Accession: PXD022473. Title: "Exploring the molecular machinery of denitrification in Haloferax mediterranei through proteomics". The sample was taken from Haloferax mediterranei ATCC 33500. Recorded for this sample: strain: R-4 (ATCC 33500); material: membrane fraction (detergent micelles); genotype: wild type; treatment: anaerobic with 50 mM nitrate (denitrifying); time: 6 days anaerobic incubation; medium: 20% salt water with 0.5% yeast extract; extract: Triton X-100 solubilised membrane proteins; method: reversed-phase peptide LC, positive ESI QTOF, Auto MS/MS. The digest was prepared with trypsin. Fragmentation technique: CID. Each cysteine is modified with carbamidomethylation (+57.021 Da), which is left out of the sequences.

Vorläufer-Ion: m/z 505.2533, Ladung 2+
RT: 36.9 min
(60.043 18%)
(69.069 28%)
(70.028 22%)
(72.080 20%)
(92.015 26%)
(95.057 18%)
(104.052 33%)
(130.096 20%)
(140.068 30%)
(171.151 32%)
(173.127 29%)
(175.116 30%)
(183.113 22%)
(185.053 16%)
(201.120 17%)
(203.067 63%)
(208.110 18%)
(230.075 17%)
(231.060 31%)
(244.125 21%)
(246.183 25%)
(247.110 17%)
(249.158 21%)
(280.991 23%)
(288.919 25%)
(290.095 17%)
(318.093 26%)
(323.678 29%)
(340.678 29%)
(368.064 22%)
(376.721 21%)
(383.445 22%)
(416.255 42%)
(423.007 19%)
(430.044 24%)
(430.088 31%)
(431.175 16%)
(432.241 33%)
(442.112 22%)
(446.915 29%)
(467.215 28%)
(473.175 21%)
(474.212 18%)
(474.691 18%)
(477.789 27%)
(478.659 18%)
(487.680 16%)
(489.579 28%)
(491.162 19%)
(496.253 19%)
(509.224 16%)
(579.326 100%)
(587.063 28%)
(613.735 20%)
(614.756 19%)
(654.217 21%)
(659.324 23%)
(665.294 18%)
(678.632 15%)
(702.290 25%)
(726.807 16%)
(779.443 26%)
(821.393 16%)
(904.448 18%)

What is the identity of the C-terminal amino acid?
R, that is, arginine.

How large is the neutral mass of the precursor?
The value is 1008.492 Da, the product of (m/z − 1.00728) and 2.

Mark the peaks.
579.326 → y4
203.067 → a2
416.255 → y3
231.060 → b2
175.116 → y1
318.093 → b3
779.443 → y6
496.253 → precursor-H2O(2+)
60.043 → imm(S)
290.095 → a3
431.175 → b4

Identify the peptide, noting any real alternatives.
DDSLYLQR
Conf.: 0.98
Next best: none in contention

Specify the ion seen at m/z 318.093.
You are looking at b3 at m/z 318.093, which corresponds to the first 3 residues (DDS), charge 1+.